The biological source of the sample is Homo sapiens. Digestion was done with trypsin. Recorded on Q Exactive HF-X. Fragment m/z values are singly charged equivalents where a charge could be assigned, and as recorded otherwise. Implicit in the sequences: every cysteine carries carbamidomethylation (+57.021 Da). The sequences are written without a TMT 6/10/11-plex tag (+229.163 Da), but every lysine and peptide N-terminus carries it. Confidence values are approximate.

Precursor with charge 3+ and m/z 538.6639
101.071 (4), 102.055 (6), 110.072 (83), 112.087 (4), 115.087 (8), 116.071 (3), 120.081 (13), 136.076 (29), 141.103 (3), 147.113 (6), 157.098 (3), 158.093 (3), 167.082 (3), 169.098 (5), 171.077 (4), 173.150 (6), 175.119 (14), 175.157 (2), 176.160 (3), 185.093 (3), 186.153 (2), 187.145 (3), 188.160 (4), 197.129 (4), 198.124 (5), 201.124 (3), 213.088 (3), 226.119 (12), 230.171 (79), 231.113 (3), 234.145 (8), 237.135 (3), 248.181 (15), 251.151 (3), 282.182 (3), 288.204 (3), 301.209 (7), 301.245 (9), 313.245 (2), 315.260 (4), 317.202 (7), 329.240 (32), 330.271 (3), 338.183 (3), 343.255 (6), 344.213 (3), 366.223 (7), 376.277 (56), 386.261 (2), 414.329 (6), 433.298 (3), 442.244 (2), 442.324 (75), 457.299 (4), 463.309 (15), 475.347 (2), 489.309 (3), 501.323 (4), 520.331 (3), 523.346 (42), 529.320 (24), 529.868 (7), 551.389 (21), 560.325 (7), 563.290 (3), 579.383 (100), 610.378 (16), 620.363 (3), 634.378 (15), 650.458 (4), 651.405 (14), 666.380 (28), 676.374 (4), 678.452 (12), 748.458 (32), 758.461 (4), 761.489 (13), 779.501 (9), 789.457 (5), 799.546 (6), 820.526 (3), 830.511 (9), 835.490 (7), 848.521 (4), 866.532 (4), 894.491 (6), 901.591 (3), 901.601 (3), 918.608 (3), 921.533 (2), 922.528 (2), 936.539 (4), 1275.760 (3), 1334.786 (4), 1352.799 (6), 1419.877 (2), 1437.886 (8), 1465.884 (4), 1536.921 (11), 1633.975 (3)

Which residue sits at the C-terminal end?
Lysine (K)

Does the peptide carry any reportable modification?
No, nothing to report.

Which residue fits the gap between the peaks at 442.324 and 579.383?
Difference 137.059, in line with histidine (H) (residue mass 137.059).

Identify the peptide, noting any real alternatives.
VIHVTSPQFK
Certainty: 0.99

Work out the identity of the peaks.
376.277 y1 +K
523.346 y2 +F
651.405 y3 +Q
748.458 y4 +P
835.490 y5 +S
936.539 y6 +T
329.240 b1 +V
442.324 b2 +I
579.383 b3 +H
678.452 b4 +V
779.501 b5 +T
866.532 b6 +S
634.378 y3-NH3
366.223 y4-NH3++
761.489 b5-H2O
848.521 b6-H2O
301.245 a1
414.329 a2
551.389 a3
650.458 a4
157.098 internal SP-CO
167.082 internal SP-H2O
185.093 internal SP
198.124 internal PQ-CO
201.124 internal VT
226.119 internal PQ
237.135 internal HV
251.151 internal IH
338.183 internal HVT
101.071 immonium Q
110.072 immonium H
120.081 immonium F
230.171 intact tag

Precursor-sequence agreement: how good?
Against the calculated m/z of 538.6642, the error is -0.5 ppm.